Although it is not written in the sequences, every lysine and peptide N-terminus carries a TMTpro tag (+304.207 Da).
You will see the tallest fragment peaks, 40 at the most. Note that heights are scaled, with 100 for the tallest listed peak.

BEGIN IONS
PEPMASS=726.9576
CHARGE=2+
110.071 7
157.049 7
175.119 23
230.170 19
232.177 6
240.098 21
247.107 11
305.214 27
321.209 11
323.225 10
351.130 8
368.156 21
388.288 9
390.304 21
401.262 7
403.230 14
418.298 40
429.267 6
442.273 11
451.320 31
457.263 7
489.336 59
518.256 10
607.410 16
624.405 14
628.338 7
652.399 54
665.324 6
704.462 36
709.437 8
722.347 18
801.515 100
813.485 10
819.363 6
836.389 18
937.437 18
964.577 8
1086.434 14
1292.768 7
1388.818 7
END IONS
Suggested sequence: IAYPPGVK
Match confidence: 99%
Mods: only the fixed ones; Elemental formula: C57[13C]14H115N11[15N]4O16; Calculated monoisotopic mass: 1451.8997 Da; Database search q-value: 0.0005; Source protein: Sister chromatid cohesion protein PDS5 homolog A (Pds5a, Q6A026); Protein's organism: Mus musculus; Observed mass: 1451.901 Da
Peak labels:
- y5, 801.515
- b2, 489.336
- b3, 652.399
- b1, 418.298
- y4, 704.462
- y1, 451.320
- intact tag, 305.214
- a1, 390.304
- y3, 607.410
- a3, 624.405
- y6, 964.577
- y5²⁺, 401.262

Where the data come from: The sample material stems from Mus musculus. Enzyme: trypsin. The mass spectrometer used for acquisition was Orbitrap Fusion Lumos.